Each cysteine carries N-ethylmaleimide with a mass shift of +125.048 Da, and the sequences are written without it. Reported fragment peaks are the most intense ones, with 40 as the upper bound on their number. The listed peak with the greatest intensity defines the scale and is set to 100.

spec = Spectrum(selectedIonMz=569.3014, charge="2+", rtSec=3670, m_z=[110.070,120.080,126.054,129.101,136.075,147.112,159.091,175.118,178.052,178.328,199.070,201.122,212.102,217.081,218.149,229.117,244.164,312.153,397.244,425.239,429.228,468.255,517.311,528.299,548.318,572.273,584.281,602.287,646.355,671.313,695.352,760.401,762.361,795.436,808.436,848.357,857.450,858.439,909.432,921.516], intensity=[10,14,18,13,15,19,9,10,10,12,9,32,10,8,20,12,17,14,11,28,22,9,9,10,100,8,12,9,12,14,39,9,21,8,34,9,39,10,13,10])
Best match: ESILM[+15.9949]PYLR
Conf.: moderate, 75%
Other candidates: ESLLM[+15.9949]PYLR (very low, 25%)
Leucine and isoleucine cannot be told apart here.
Assignments (top candidate): {"y1": 175.118, "y4": 548.318, "y5": 695.352, "y6": 808.436, "y7": 921.516, "b2": 217.081, "b2-H2O": 199.070, "b3-H2O": 312.153, "b4-H2O": 425.239, "b5-H2O": 572.273, "SI internal": 201.122, "imm Y": 136.075}

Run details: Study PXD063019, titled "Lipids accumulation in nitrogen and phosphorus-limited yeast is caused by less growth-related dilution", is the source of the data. The study covers Yarrowia lipolytica and Rhodotorula toruloides. Recorded for this sample: strain: IFO0880; material: cells; method: label-free data-dependent acquisition, Orbitrap Fusion Lumos. The digesting enzyme was trypsin. Fragment ions were generated by HCD.